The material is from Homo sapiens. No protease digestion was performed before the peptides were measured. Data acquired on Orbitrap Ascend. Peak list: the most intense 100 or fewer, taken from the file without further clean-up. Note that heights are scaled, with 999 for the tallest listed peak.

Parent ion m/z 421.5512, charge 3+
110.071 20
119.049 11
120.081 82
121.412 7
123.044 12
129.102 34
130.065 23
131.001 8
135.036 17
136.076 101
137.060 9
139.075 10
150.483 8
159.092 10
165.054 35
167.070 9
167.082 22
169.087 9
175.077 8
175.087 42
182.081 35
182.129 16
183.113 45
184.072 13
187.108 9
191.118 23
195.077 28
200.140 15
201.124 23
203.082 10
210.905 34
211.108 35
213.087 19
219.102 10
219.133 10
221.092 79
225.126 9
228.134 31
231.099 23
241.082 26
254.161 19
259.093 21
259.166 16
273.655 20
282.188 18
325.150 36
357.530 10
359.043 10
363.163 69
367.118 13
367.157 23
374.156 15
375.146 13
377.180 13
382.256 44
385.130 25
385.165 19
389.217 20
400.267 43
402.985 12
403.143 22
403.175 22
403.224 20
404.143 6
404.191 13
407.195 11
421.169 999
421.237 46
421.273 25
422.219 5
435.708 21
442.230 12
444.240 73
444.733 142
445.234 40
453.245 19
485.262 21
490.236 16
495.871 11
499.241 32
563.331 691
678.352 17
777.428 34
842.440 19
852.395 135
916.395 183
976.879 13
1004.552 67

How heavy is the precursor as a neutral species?
First m/z − 1.00728, then × 3: 1261.632 Da.

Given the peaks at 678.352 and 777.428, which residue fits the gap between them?
Subtraction gives 99.076, which matches the residue mass of valine (V) (99.068).

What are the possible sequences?
#1 EEVQVDPRKY 99%

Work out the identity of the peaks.
- Y immonium, 136.076
- y1, 182.081
- int VQ-CO, 200.140
- int DP, 213.087
- y3-NH3(2+), 225.126
- int VQ, 228.134
- a2, 231.099
- b2-H2O, 241.082
- int PR, 254.161
- b2, 259.093
- y4-NH3(2+), 273.655
- int PRK, 382.256
- y6(2+), 389.217
- int VQVD, 442.230
- y7-H2O(2+), 444.240
- y7-NH3(2+), 444.733
- y7-NH3(2+) M+1, 445.234
- y7(2+), 453.245
- y4, 563.331
- y5, 678.352
- y6, 777.428
- y8, 1004.552

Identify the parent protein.
Mitogen-activated protein kinase 6 (MAPK6, Q16659), residues 392 to 401.